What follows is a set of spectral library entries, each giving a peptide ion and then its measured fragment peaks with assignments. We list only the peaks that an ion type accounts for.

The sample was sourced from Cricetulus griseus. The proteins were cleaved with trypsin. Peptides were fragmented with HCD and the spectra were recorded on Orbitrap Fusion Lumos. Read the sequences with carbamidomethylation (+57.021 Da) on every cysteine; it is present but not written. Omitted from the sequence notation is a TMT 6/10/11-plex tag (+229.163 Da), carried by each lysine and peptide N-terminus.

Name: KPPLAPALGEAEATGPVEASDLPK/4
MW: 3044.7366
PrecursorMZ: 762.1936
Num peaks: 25
155.082 114 int(GP)
169.134 196 int(PV-CO)
197.128 88 int(PV)
230.170 756 cleaved tag
326.171 76 int(PVE)
376.276 446 y1
473.328 999 y2
483.331 207 b5^2+
567.377 272 b7^2+
586.414 217 y3
587.428 365 b1
623.918 340 b8^2+
652.429 277 b9^2+
663.367 199 y11-NH3^2+
701.440 122 y4
716.951 580 b10^2+
752.469 354 b11^2+
788.472 166 y5
816.990 349 b12^2+
852.510 146 b13^2+
859.509 105 y6
894.027 78 b14-H2O^2+
894.618 72 b4
965.655 194 b5
988.552 81 y7
Reliability: 99%

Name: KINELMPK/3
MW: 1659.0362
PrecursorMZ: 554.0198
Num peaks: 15
230.170 571 cleaved tag
237.168 69 y2^2+
294.218 143 b1^2+
376.277 376 y1
407.781 159 b3^2+
472.303 750 b4^2+
473.329 999 y2
528.846 395 b5^2+
587.429 101 b1
594.365 155 b6^2+
604.370 192 y3
717.454 82 y4
943.599 205 b4
1056.682 162 b5
1187.722 105 b6
Reliability: 99%

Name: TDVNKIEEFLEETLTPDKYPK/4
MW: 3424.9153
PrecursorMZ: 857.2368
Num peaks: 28
120.081 139 F immonium
230.170 912 cleaved tag
376.277 240 y1
446.245 429 b2
473.329 999 y2
497.329 934 y4^2+
508.812 278 b5^2+
565.354 246 b6^2+
603.369 654 y6^2+
629.875 398 b7^2+
636.393 252 y3
653.893 236 y7^2+
694.396 745 b8^2+
733.409 158 int(PDKY)
760.959 135 y9^2+
767.930 671 b9^2+
824.473 430 b10^2+
852.985 208 prec-NH3^4+
853.235 124 prec-NH3^4+ isotope
888.994 552 b11^2+
953.516 510 b12^2+
993.651 197 y4
995.034 349 b13-H2O^2+
1004.039 341 b13^2+
1084.600 158 y14^2+
1111.104 117 b15^2+
1205.730 649 y6
1306.778 170 y7
Reliability: 99%

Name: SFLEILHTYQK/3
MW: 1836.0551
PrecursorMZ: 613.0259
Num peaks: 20
120.081 105 F immonium
230.170 433 cleaved tag
239.114 56 int(HT)
376.276 367 y1
444.250 137 y5-H2O^2+
464.270 103 b2
487.308 56 y2-NH3
504.334 198 y2
576.834 60 b8-H2O^2+
577.355 208 b3
585.840 51 b8^2+
607.022 72 prec-H2O^3+
667.397 344 y3
678.402 85 y9-H2O^2+
706.397 999 b4
768.445 481 y4
791.487 94 a5
819.481 577 b5
905.505 122 y5
932.566 341 b6
Reliability: 99%